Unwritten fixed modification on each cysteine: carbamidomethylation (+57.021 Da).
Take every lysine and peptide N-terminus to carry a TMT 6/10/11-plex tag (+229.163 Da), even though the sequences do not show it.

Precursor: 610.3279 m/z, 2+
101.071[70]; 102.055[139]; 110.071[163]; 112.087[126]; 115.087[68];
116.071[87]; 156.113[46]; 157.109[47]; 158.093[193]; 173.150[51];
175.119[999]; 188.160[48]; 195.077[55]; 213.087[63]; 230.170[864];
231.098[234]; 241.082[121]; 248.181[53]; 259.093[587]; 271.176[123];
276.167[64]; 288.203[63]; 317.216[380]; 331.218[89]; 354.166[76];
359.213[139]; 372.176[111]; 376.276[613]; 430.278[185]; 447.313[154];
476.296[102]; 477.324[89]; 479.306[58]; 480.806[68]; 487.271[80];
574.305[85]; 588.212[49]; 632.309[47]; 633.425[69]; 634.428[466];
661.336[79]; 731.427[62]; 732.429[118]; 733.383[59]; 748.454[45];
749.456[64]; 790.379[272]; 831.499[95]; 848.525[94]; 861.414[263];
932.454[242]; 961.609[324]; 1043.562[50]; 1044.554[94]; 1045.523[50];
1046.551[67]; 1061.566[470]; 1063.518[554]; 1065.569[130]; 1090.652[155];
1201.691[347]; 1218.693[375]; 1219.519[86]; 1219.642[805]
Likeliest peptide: EQSSEAALR
Estimated confidence: 0.99
PTMs: only the fixed ones | Precursor mass error: +0.4 ppm | Explained intensity: 41% | Bonds covered: 8 of 8 | Source protein: Trafficking protein particle complex subunit 10 (TRAPPC10, P48553) | Residues: 847-855 | Order not fixed by the main ion series: none
Ion assignments: Q immonium 101.071 | E immonium 102.055 | R-NH3 immonium 112.087 | y1-H2O+ 157.109 | y1-NH3+ 158.093 | y1+ 175.119 | tag ion 230.170 | y2-NH3+ 271.176 | y2+ 288.203 | a1+ 331.218 | b1+ 359.213 | y4+ 430.278 | b2+ 487.271 | b3+ 574.305 | b4+ 661.336 | y7+ 733.383 | b5+ 790.379 | b6+ 861.414 | b7+ 932.454 | p+ 1219.642

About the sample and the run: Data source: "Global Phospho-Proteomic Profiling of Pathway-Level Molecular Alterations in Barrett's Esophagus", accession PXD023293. This one is from Homo sapiens. Sample details: material: esophageal biopsy; multiplexed: Barrett's esophagus, paired adjacent normal and non-Barrett's control biopsies. Peptides were produced with trypsin as the protease. Acquisition instrument: Q Exactive HF-X. The peak lists were processed by MaxQuant, which moves fragments of known charge to their 1+ m/z.